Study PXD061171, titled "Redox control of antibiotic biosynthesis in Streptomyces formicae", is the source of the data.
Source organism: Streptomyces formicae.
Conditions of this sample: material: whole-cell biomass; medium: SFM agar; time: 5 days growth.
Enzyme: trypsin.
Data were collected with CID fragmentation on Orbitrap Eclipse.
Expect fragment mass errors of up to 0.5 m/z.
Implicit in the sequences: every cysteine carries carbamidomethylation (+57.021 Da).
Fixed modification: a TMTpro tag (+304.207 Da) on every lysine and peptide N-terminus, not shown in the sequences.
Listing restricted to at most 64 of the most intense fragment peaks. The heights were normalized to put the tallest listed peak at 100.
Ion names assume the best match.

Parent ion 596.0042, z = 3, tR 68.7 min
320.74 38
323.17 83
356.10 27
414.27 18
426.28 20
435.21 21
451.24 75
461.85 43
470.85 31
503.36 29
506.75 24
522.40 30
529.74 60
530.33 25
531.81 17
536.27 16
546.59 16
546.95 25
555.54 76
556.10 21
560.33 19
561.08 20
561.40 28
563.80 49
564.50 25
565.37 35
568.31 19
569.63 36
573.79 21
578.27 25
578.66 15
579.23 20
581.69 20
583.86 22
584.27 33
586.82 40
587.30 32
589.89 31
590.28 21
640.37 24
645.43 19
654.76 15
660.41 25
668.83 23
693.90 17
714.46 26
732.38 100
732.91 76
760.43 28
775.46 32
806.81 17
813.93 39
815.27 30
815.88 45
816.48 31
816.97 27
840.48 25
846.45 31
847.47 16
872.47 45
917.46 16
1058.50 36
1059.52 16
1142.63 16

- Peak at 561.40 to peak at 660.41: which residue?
  The match is valine (V): gap 99.01, residue mass 99.07.

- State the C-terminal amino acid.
  Arginine, R.

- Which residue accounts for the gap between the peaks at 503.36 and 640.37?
  The difference is 137.01, which corresponds to histidine (H), residue mass 137.06.

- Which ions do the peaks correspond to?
  561.40	y4
660.41	y5 +V
775.46	y6 +D
846.45	y7 +A
917.46	y8 +A
573.79	y11 2+ +AGT
503.36	b2 +VV
640.37	b3 +H
320.74	b3 2+
435.21	b6 2+ +AGT
470.85	b7 2+ +A
506.75	b8 2+ +A
563.80	b9 2+ +D
806.81	b13 2+
461.85	y13 3+ or b7-H2O 2+
590.28	precursor-H2O 3+
847.47	y7 isotope

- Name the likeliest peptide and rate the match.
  {"VVHAGTAADVLCLR": "high"}